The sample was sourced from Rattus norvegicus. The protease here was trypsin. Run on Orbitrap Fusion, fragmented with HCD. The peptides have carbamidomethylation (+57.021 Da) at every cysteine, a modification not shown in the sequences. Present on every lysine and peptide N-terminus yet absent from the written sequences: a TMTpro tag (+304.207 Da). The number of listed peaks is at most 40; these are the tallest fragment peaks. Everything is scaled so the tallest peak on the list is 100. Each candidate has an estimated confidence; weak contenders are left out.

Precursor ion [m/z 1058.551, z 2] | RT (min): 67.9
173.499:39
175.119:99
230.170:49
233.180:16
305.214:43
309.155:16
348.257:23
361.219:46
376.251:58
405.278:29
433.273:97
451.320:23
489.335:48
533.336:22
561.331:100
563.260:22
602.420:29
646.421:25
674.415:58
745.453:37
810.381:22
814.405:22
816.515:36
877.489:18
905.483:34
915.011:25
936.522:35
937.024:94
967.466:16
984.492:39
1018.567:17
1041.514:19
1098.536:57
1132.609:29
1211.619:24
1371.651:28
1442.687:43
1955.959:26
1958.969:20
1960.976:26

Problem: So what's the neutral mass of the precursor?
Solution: 2115.087 Da, i.e. (m/z − 1.00728) × 2.

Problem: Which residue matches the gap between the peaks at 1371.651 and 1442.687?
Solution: The residue mass of alanine (A) is 71.037, which matches the gap of 71.036.

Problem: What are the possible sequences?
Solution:
- QQIACIGGPPNICLDR 99%

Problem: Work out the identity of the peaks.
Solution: y1+ 175.119, y4+ 563.260, y8+ 984.492, y9+ 1041.514, y10+ 1098.536, y11+ 1211.619, y12+ 1371.651, y13+ 1442.687, b1+ 433.273, b2+ 561.331, b3+ 674.415, b4+ 745.453, b5+ 905.483, b6+ 1018.567, b8+ 1132.609, y8-NH3+ 967.466, a1+ 405.278, a2+ 533.336, a3+ 646.421, a5+ 877.489, PPN internal 309.155, tag ion 305.214

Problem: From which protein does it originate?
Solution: Signal transducer and activator of transcription 3 (Stat3, P52631), residues 247 to 262.

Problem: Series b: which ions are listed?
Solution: b1, b2, b3, b4, b5, b6 and b8.

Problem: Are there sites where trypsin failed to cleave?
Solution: No site was missed.